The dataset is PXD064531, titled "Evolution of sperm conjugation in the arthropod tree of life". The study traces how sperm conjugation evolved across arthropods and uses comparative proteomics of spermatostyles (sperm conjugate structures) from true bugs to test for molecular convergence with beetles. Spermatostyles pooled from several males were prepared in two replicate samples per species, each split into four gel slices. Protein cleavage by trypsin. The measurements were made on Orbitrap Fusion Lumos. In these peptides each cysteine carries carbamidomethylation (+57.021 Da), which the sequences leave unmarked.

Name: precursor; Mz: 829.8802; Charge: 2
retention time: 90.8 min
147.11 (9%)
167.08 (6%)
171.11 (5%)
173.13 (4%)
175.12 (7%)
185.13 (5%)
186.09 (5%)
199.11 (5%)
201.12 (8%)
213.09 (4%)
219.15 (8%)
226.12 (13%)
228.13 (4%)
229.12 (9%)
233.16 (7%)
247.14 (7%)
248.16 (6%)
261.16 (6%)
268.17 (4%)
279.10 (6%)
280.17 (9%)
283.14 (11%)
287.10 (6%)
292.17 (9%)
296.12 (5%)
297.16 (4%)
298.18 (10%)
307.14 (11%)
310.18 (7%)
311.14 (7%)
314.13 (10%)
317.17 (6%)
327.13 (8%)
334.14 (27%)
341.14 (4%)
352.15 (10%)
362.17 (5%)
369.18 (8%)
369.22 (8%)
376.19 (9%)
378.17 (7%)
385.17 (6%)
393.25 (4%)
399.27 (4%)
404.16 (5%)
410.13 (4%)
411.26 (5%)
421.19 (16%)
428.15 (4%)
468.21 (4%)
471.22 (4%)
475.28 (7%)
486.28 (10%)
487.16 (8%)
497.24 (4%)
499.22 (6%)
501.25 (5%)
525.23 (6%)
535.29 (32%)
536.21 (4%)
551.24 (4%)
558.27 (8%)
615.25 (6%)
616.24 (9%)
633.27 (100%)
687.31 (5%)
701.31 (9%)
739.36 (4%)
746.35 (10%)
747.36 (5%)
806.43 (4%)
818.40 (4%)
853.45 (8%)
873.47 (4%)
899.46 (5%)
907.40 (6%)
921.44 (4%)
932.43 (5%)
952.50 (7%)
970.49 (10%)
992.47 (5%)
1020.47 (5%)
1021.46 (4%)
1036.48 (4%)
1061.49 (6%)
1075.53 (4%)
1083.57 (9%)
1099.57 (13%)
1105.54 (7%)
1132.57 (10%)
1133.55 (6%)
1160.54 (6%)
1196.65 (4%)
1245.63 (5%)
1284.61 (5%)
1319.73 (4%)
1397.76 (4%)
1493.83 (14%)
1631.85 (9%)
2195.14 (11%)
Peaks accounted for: 147.11 y(1), 307.14 y(2), 421.19 y(3), 536.21 y(4), 633.27 y(5), 746.35 y(6), 932.43 y(7), 1061.49 y(8), 1160.54 y(9), 352.15 b(3), 499.22 b(4), 404.16 y(3)-NH3, 615.25 y(5)-H2O, 616.24 y(5)-NH3, 334.14 b(3)-H2O, 1105.54 b(9)-H2O, 471.22 a(4), 327.13 int(PDN), 376.19 int(FVE), 487.16 int(PDNC)
Ranking:
* STYFVEWIPDNCK [99%]
Modified residues: only the fixed ones | Elemental formula: C76H107N17O23S | Calculated monoisotopic mass: 1657.7446 Da | Precursor error: +0.7 ppm | Matched intensity: 33% | Bonds covered: 10 of 12 | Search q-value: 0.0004 | Precursor neutral mass: 1657.746 Da | Peptide ends: one end was not made by the enzyme